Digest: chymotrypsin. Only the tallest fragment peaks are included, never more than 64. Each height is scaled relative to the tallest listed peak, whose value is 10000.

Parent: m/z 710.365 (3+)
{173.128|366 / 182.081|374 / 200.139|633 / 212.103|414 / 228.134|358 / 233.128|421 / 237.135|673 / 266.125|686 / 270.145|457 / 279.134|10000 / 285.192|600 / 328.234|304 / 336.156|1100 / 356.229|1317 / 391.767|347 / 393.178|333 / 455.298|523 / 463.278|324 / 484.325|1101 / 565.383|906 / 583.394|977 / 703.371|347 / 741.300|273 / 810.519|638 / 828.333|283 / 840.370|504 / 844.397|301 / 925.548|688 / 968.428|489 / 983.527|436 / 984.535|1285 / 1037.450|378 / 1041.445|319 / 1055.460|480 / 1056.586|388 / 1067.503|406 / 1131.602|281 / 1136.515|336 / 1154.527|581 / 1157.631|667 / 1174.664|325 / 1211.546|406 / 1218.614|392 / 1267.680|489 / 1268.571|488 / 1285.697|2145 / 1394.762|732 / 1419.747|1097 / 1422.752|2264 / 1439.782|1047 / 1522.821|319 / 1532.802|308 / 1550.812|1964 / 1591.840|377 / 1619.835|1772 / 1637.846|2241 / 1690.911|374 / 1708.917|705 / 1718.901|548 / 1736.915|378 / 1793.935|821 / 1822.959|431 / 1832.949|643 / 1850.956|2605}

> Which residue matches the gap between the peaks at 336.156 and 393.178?
A gap of 57.022 fits glycine (G), residue mass 57.021.

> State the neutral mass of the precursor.
2128.073 Da, calculated as (m/z − 1.00728) × 3.

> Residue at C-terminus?
It is tyrosine (Y).

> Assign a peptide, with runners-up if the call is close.
* KGVAKVGAVDMTQHQSVGGPY | 99%

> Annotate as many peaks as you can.
279.134: y2+, 1850.956: b19+, 1422.752: b14+, 1637.846: b16+, 1285.697: b13+, 1550.812: b15+, 1619.835: b16-H2O+, 356.229: b4+, 484.325: b5+, 336.156: y3+, 583.394: b6+, 565.383: b6-H2O+, 1793.935: b18+, 1394.762: a14+, 1708.917: a17+, 925.548: b10+, 266.125: QH internal, 1157.631: b12+, 1832.949: b19-H2O+, 810.519: b9+, 200.139: AK internal, 285.192: b3+, 1718.901: b17-H2O+, 1267.680: b13-H2O+, 1822.959: a19+, 212.103: GGP internal, 1056.586: b11+, 1736.915: b17+, 182.081: y1+, 228.134: GVA internal, 703.371: b14-NH3++, 393.178: y4+, 463.278: b10++, 1522.821: a15+, 1532.802: b15-H2O+, 328.234: a4+, 844.397: y8+

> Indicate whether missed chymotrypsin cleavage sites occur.
Zero missed sites.